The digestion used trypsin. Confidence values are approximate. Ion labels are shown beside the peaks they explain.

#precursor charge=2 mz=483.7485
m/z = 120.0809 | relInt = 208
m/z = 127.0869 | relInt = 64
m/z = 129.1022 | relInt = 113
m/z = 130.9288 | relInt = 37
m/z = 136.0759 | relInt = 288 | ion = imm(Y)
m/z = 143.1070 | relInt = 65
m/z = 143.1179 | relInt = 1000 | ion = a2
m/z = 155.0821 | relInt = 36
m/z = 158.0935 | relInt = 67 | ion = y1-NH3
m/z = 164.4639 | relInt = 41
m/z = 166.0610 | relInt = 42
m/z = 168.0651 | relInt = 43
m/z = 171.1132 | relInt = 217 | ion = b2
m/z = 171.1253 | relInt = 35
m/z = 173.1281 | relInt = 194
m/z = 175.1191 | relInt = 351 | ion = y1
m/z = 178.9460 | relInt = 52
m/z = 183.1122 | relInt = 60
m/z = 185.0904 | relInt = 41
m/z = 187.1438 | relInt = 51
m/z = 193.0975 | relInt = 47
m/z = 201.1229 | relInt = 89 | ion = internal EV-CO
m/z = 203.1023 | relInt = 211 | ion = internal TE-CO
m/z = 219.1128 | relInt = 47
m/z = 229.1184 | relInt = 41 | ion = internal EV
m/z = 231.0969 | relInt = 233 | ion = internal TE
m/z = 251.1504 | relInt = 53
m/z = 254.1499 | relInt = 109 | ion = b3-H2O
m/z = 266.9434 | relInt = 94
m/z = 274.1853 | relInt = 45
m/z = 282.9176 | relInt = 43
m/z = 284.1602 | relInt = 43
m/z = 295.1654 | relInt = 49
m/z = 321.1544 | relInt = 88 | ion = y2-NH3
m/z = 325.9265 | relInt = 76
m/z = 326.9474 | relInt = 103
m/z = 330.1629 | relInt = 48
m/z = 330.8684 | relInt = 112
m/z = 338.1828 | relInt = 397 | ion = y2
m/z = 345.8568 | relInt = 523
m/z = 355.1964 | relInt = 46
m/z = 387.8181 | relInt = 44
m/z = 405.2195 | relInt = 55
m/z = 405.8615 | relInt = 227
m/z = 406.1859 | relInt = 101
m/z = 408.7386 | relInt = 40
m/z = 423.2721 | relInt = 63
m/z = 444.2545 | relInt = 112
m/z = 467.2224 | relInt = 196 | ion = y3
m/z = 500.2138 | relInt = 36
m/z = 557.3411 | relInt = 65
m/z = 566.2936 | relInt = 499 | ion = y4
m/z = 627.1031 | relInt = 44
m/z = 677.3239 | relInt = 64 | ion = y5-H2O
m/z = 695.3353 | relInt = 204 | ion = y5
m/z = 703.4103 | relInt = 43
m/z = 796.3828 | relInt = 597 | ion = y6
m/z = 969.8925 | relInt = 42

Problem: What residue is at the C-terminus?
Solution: R (arginine).

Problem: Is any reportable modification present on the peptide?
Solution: No.

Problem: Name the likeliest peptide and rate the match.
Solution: GITEVEYR, 99%

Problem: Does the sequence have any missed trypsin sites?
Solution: It has none.

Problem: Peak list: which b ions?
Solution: b2.

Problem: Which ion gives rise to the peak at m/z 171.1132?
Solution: You are looking at b2 at m/z 171.1132, which corresponds to the first 2 residues (GI), charge 1+.